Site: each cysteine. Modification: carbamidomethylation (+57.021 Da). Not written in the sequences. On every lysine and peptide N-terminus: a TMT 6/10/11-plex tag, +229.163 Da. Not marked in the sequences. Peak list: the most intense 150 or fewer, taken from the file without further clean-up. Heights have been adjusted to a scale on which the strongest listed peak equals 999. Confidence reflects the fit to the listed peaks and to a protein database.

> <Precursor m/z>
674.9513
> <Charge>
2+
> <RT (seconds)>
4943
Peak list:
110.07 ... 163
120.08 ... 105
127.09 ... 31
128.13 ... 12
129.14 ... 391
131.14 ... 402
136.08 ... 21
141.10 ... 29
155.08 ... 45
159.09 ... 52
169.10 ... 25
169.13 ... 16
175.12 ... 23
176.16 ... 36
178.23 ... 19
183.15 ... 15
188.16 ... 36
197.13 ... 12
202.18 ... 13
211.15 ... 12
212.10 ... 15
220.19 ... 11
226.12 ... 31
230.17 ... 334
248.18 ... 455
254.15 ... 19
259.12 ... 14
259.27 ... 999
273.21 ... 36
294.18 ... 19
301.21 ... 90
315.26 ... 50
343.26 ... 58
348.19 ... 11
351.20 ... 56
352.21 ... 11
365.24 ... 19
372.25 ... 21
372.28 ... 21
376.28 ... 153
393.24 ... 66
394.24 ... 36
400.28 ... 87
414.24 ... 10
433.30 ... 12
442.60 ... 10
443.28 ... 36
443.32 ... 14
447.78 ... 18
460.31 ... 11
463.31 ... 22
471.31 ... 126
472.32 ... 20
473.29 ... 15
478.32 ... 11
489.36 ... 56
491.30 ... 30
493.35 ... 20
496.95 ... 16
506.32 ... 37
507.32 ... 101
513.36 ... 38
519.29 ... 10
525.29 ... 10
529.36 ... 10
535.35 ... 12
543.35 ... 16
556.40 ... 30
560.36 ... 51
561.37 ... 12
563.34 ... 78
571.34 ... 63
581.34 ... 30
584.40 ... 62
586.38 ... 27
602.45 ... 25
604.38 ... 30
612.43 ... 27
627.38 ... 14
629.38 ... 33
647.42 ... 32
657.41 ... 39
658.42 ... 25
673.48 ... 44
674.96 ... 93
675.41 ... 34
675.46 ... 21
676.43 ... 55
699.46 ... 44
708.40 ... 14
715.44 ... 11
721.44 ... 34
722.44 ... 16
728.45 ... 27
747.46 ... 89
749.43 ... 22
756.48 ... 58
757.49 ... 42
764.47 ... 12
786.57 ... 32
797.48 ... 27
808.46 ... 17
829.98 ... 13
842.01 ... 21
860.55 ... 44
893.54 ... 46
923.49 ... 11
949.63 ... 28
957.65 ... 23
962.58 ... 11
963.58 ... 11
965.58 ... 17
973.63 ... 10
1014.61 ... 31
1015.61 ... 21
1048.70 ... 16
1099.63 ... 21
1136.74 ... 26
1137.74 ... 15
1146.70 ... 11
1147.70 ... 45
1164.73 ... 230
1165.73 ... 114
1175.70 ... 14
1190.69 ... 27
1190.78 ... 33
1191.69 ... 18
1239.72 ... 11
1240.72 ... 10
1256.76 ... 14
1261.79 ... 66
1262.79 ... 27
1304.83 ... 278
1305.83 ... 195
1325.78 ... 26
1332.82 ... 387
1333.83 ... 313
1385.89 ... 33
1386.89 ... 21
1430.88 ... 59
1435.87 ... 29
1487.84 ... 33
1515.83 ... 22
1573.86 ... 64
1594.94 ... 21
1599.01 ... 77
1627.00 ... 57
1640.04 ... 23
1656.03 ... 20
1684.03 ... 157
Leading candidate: AVYLAILK
Estimated confidence: 65%
Not ruled out: something else (confidence 35%)
Neutral mass: 1347.888 Da
Fragment matches: {"128.13": "reporter ion", "129.14": "reporter ion", "131.14": "reporter ion", "136.08": "imm. Y", "230.17": "tag ion", "273.21": "a1", "301.21": "b1", "372.28": "a2", "376.28": "y1", "400.28": "b2", "489.36": "y2", "535.35": "a3", "563.34": "b3", "602.45": "y3", "674.96": "p^2", "675.46": "p^2 iso1", "747.46": "b5", "786.57": "y5", "860.55": "b6", "949.63": "y6", "973.63": "b7", "1048.70": "y7"}

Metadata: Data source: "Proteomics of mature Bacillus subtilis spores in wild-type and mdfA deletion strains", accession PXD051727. Species: Bacillus subtilis PY79. Experimental condition: strain: PY79; material: mature spores; extract: high pH reversed-phase peptide fraction; fraction: 8. Peptides were generated by digestion with trypsin. Tandem mass spectra were obtained on Orbitrap Fusion.